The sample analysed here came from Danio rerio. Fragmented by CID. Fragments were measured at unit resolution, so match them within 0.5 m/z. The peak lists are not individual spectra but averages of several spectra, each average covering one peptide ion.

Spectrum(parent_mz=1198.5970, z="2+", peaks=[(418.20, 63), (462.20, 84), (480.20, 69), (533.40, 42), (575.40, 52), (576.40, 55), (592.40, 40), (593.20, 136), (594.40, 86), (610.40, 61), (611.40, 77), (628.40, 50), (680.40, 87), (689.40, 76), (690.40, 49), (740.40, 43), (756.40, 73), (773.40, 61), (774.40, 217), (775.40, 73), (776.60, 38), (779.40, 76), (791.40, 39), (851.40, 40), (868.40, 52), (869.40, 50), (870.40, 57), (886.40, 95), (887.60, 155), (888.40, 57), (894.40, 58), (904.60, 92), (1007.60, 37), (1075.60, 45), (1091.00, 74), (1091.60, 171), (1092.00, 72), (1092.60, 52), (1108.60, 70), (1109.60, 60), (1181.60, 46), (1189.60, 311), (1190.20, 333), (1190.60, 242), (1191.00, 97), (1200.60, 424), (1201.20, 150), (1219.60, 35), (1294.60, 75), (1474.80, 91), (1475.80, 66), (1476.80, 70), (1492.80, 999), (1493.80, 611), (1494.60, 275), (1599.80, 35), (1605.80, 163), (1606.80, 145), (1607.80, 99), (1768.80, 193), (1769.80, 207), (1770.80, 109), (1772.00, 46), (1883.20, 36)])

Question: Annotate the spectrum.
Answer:
418.20 → y4
533.40 → y5
610.40 → b6-18
611.40 → b6-17
628.40 → b6
680.40 → y6
773.40 → b7-18
774.40 → b7-17
775.40 → b7-17 M+1
779.40 → y7
791.40 → b7
886.40 → b8-18
887.60 → b8-17
888.40 → b8-17 M+1
894.40 → y8
904.60 → b8
1007.60 → y9
1108.60 → y10
1109.60 → y10 M+1
1189.60 → precursor-18^2
1219.60 → y11-18
1294.60 → y12
1474.80 → y14-18 or a14
1492.80 → y14
1493.80 → y14 M+1
1599.80 → b15-18
1605.80 → y15
1606.80 → y15 M+1
1768.80 → y16
1769.80 → y16 M+1

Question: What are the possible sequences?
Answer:
1. QSPTTIYLPTGETLDVFDAAEK [0.99]

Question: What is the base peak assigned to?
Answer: At m/z 1492.80 the ion is y14, which denotes the last 14 residues (PTGETLDVFDAAEK), charge 1+.

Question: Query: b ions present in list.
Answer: b6, b7 and b8.

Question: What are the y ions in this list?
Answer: y4, y5, y6, y7, y8, y9, y10, y12, y14, y15 and y16.

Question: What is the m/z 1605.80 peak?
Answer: The m/z 1605.80 peak is y15, meaning the last 15 residues (LPTGETLDVFDAAEK), charge 1+.